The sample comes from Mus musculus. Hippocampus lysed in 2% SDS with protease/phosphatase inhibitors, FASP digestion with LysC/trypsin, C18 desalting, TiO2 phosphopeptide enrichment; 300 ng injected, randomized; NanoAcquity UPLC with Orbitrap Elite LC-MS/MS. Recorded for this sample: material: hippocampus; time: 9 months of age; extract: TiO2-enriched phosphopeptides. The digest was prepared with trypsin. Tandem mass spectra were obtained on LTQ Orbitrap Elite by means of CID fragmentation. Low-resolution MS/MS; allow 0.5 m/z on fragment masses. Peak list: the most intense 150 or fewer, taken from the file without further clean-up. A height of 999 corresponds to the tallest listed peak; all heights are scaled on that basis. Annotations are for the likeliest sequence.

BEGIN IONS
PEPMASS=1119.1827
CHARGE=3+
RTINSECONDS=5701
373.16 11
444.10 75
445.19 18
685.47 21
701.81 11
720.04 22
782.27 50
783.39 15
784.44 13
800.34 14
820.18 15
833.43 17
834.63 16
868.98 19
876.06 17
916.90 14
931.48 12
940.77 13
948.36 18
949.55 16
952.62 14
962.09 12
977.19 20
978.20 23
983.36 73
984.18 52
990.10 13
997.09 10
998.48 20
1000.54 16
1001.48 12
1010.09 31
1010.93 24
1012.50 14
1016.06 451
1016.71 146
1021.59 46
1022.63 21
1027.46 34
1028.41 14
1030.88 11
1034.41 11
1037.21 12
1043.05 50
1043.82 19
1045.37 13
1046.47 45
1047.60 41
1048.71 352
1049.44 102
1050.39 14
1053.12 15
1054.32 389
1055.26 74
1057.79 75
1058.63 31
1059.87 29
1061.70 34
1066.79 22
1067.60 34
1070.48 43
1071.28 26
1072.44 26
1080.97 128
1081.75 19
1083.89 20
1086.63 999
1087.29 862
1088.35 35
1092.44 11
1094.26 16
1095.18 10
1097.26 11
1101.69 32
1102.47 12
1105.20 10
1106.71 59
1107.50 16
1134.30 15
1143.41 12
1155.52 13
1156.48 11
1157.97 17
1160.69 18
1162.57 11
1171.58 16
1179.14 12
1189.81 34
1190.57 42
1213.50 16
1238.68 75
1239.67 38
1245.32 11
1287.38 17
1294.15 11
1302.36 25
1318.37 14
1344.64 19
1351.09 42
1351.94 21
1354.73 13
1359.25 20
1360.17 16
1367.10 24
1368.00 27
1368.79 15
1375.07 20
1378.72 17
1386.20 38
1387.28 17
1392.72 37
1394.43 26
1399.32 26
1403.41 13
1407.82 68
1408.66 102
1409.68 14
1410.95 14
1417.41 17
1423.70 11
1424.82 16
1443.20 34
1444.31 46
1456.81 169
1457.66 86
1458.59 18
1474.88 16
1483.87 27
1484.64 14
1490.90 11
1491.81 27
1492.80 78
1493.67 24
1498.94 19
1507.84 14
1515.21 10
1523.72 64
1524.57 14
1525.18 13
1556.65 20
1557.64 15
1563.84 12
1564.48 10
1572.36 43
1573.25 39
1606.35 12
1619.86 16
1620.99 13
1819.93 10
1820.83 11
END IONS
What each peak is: 444.10 y4, 445.19 y4 M+1, 720.04 y12-H3PO4^2, 1016.06 y26-H3PO4^3 or y25^3, 1046.47 y9, 1048.71 y26^3, 1086.63 precursor-H3PO4^3, 1106.71 b19-H3PO4^2, 1238.68 b21-H3PO4^2, 1367.10 y22^2, 1392.72 b23^2, 1407.82 b24-H3PO4^2, 1443.20 b25-H3PO4^2, 1456.81 b24^2, 1491.81 b26-H3PO4^2, 1572.36 y26^2
Top hit: IVPSLLFNLQHVEEAES(ph)RS(ph)PS(ph)PLQAPEK
Probability: 0.98
Modifications: phosphorylation on S17, phosphorylation on S19 and phosphorylation on S21
Elemental formula: C139H226N37O53P3
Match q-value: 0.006
Protein's organism: Mus musculus
Neutral mass: 3354.526 Da
Order not fixed by the main ion series: I1-V2, P3-L6, F7-S19, P20-L23, A25-K28